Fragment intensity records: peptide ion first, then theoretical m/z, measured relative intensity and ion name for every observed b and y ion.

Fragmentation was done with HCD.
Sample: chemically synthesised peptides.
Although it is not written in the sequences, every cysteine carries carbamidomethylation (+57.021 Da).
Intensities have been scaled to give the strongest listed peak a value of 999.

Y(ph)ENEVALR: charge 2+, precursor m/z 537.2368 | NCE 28
mz 175.12 intens 230 (y1)
mz 288.20 intens 260 (y2)
mz 359.24 intens 879 (y3)
mz 373.08 intens 390 (b2)
mz 458.31 intens 529 (y4)
mz 487.12 intens 90 (b3)
mz 587.35 intens 330 (y5)
mz 616.17 intens 200 (b4)
mz 701.39 intens 999 (y6)
mz 715.23 intens 10 (b5)
mz 786.27 intens 10 (b6)
mz 830.44 intens 80 (y7)

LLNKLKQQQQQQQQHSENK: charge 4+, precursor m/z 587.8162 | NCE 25
mz 227.18 intens 170 (b2)
mz 261.16 intens 160 (y2)
mz 355.75 intens 60 (b6++)
mz 419.78 intens 100 (b7++)
mz 477.23 intens 90 (y4)
mz 483.81 intens 140 (b8++)
mz 493.62 intens 70 (b12+++)
mz 499.74 intens 100 (y8++)
mz 504.24 intens 70 (y12+++)
mz 546.92 intens 90 (y13+++)
mz 547.84 intens 100 (b9++)
mz 563.77 intens 150 (y9++)
mz 611.87 intens 100 (b10++)
mz 614.29 intens 140 (y5)
mz 627.79 intens 280 (y10++)
mz 691.82 intens 250 (y11++)
mz 696.70 intens 150 (b17+++)
mz 708.03 intens 999 (y17+++)
mz 710.49 intens 100 (b6)
mz 745.72 intens 539 (y18+++)
mz 755.85 intens 130 (y12++)
mz 819.88 intens 70 (y13++)
mz 966.61 intens 80 (b8)

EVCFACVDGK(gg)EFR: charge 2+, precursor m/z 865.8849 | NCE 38
mz 175.12 intens 130 (y1)
mz 229.12 intens 70 (b2)
mz 322.19 intens 230 (y2)
mz 389.15 intens 180 (b3)
mz 451.23 intens 60 (y3)
mz 693.37 intens 90 (y4)
mz 750.39 intens 999 (y5)
mz 865.42 intens 689 (y6)
mz 964.48 intens 340 (y7)
mz 1124.52 intens 619 (y8)
mz 1195.55 intens 589 (y9)
mz 1342.62 intens 280 (y10)
mz 1502.65 intens 110 (y11)

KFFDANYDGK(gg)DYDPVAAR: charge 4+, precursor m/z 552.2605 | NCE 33
mz 175.12 intens 190 (y1)
mz 246.16 intens 90 (y2)
mz 257.16 intens 450 (y5++)
mz 276.17 intens 30 (b2)
mz 317.19 intens 759 (y3)
mz 416.26 intens 320 (y4)
mz 423.24 intens 70 (b3)
mz 513.31 intens 999 (y5)
mz 538.27 intens 170 (b4)
mz 574.79 intens 40 (y9++)
mz 603.30 intens 30 (y10++)
mz 609.30 intens 130 (b5)
mz 628.34 intens 100 (y6)
mz 708.31 intens 50 (b11++)
mz 723.35 intens 170 (b6)
mz 791.40 intens 80 (y7)
mz 847.36 intens 50 (b13++)
mz 886.41 intens 50 (b7)
mz 906.43 intens 110 (y8)
mz 1001.44 intens 40 (b8)
mz 1058.46 intens 60 (b9)

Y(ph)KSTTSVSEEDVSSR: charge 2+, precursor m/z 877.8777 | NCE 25
mz 349.18 intens 300 (y3)
mz 372.13 intens 709 (b2)
mz 448.25 intens 799 (y4)
mz 459.16 intens 160 (b3)
mz 563.28 intens 140 (y5)
mz 661.26 intens 140 (b5)
mz 692.32 intens 150 (y6)
mz 748.29 intens 140 (b6)
mz 756.36 intens 120 (y14++)
mz 821.36 intens 130 (y7)
mz 847.36 intens 470 (b7)
mz 908.40 intens 959 (y8)
mz 1007.46 intens 270 (y9)
mz 1063.43 intens 100 (b9)
mz 1094.50 intens 719 (y10)
mz 1192.48 intens 120 (b10)
mz 1195.54 intens 370 (y11)
mz 1296.59 intens 370 (y12)
mz 1307.50 intens 500 (b11)
mz 1383.62 intens 999 (y13)
mz 1406.57 intens 120 (b12)

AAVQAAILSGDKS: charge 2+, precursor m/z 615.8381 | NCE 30
mz 106.05 intens 230 (y1)
mz 143.08 intens 230 (b2)
mz 234.14 intens 110 (y2)
mz 242.15 intens 280 (b3)
mz 349.17 intens 70 (y3)
mz 370.21 intens 200 (b4)
mz 406.19 intens 180 (y4)
mz 441.25 intens 170 (b5)
mz 493.23 intens 400 (y5)
mz 495.27 intens 120 (y10++)
mz 512.28 intens 180 (b6)
mz 544.80 intens 70 (y11++)
mz 563.32 intens 100 (b12++)
mz 580.32 intens 90 (y12++)
mz 606.31 intens 529 (y6)
mz 625.37 intens 60 (b7)
mz 719.39 intens 360 (y7)
mz 790.43 intens 639 (y8)
mz 861.47 intens 999 (y9)
mz 989.53 intens 519 (y10)
mz 1088.59 intens 140 (y11)

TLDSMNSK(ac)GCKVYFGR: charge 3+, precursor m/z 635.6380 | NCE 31
mz 175.12 intens 70 (y1)
mz 215.14 intens 230 (b2)
mz 232.14 intens 60 (y2)
mz 330.17 intens 20 (b3)
mz 379.21 intens 80 (y3)
mz 465.24 intens 20 (y7++)
mz 493.75 intens 30 (y8++)
mz 542.27 intens 250 (y4)
mz 578.80 intens 60 (y9++)
mz 622.32 intens 190 (y10++)
mz 641.34 intens 120 (y5)
mz 679.34 intens 250 (y11++)
mz 744.86 intens 210 (y12++)
mz 769.44 intens 30 (y6)
mz 788.37 intens 330 (y13++)
mz 837.39 intens 120 (b14++)
mz 845.89 intens 999 (y14++)
mz 902.43 intens 80 (y15++)
mz 929.47 intens 40 (y7)
mz 986.49 intens 260 (y8)
mz 1156.59 intens 60 (y9)
mz 1243.63 intens 100 (y10)
mz 1357.67 intens 30 (y11)

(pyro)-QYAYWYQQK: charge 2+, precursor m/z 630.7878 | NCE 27
mz 147.11 intens 170 (y1)
mz 275.10 intens 50 (b2)
mz 275.17 intens 110 (y2)
mz 346.14 intens 250 (b3)
mz 376.69 intens 30 (y5++)
mz 403.23 intens 130 (y3)
mz 458.22 intens 140 (y6++)
mz 509.20 intens 190 (b4)
mz 566.29 intens 799 (y4)
mz 695.28 intens 180 (b5)
mz 752.37 intens 999 (y5)
mz 915.44 intens 210 (y6)

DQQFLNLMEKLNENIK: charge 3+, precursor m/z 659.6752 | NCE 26
mz 147.11 intens 30 (y1)
mz 244.09 intens 440 (b2)
mz 372.15 intens 140 (b3)
mz 374.24 intens 20 (y3)
mz 429.76 intens 30 (y7++)
mz 494.28 intens 30 (y8++)
mz 503.28 intens 20 (y4)
mz 519.22 intens 60 (b4)
mz 559.80 intens 90 (y9++)
mz 616.34 intens 110 (y10++)
mz 617.33 intens 80 (y5)
mz 673.36 intens 310 (y11++)
mz 729.90 intens 529 (y12++)
mz 730.41 intens 440 (y6)
mz 803.44 intens 969 (y13++)
mz 867.47 intens 999 (y14++)
mz 987.55 intens 50 (y8)
mz 1118.59 intens 50 (y9)
mz 1231.67 intens 20 (y10)
mz 1345.71 intens 20 (y11)